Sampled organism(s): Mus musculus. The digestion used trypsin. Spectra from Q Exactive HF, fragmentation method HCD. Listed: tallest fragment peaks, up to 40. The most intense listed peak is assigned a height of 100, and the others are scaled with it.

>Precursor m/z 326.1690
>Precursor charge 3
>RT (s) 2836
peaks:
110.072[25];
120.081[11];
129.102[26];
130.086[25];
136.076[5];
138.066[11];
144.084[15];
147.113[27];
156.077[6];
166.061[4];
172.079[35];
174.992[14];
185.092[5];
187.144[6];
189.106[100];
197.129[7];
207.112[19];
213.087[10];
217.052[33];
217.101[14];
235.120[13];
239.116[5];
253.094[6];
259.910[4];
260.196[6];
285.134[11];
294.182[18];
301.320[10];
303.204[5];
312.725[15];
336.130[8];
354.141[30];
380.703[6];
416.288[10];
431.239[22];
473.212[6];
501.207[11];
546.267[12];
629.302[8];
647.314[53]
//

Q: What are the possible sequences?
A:
1. ICLTDHFK (confidence 99%)

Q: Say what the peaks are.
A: a2 189.106, y5 647.314, internal TDH 354.141, y1 147.113, y1-H2O 129.102, Imm-H 110.072, y1-NH3 130.086, y2 294.182, b2 217.101, b5 546.267, internal TDHF 501.207, internal HF 285.134, Imm-F 120.081, internal TDH-H2O 336.130, y5-H2O 629.302, y6++ 380.703, internal DH 253.094

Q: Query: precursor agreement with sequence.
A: The mass error is +0.4 ppm, as the calculated m/z is 326.1689.

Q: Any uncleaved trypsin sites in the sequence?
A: No.

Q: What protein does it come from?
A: Ubiquitin-fold modifier-conjugating enzyme 1 (Ufc1, Q9CR09), residues 115 to 122.

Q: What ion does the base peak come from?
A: The ion observed at m/z 189.106 is a2. It represents the first 2 residues (IC), charge 1+, minus CO.